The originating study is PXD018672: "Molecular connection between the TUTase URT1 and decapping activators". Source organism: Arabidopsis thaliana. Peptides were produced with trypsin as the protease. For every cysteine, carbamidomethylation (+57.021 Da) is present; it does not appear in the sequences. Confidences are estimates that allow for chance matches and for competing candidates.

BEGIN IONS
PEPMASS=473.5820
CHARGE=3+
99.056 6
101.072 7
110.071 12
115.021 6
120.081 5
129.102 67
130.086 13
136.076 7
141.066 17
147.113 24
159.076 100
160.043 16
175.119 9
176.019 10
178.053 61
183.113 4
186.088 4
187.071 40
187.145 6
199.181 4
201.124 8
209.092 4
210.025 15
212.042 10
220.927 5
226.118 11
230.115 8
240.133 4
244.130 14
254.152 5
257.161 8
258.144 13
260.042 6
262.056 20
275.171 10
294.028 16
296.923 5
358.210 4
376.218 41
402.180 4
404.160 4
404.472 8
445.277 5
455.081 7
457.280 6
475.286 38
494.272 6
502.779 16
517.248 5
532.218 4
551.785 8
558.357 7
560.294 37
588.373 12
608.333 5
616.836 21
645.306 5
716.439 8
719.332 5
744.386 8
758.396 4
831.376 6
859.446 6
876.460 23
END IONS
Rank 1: DALDKCQIVTQK
Reliability: confident, 99%
Lower-ranked matches: none found
PTMs: only the fixed ones
Elemental formula: C59H103N17O21S
Monoisotopic mass: 1417.7235 Da
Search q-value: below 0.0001
Stretches of unproven order: D1-A2, C6-Q7
Peak assignments: Imm-Q (101.072), y1-H2O+ (129.102), y1-NH3+ (130.086), y1+ (147.113), a2+ (159.076), internal VT-H2O (183.113), b2+ (187.071), internal VT (201.124), internal TQ (230.115), internal DK (244.130), y2-H2O+ (257.161), y2-NH3+ (258.144), y2+ (275.171), y3-H2O+ (358.210), y3+ (376.218), internal CQI (402.180), internal DKC (404.160), y4-H2O+ (457.280), y4+ (475.286), y8-NH3++ (494.272), y8++ (502.779), internal DKCQ (532.218), y9-NH3++ (551.785), y9++ (560.294), y5+ (588.373), y10++ (616.836), y7+ (876.460)